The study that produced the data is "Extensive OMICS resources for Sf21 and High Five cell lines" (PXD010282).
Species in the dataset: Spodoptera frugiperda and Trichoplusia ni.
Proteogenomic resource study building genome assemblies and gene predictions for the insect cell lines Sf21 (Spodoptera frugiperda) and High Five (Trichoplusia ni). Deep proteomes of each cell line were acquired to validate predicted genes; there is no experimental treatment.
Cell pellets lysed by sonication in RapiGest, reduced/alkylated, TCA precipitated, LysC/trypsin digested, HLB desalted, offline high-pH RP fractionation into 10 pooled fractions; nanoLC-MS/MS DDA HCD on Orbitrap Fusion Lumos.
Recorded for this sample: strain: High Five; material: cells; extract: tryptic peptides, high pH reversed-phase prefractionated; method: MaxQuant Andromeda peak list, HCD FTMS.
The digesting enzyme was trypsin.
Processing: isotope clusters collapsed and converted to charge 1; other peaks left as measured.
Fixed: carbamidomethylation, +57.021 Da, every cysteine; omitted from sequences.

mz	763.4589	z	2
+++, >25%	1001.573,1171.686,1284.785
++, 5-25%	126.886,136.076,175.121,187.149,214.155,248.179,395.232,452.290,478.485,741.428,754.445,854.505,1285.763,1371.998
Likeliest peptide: QLLGLFINPEIIR (confidence 0.99)
Mods: none; Molecular formula: C72H120N18O18; Theoretical neutral mass: 1524.9028 Da; Mass error: +0.3 ppm; Share of listed intensity explained: 77%; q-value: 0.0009; Neutral mass: 1524.903 Da; Residues whose order the peaks leave open: Q1-L2, G4-L5, N8-I12
Peaks accounted for: y8 1001.573 | y10 1171.686 | y11 1284.785 | a2 214.155 | y6 741.428 | b4-17 395.232 | y7 854.505 | p-18(2+) 754.445 | y1 175.121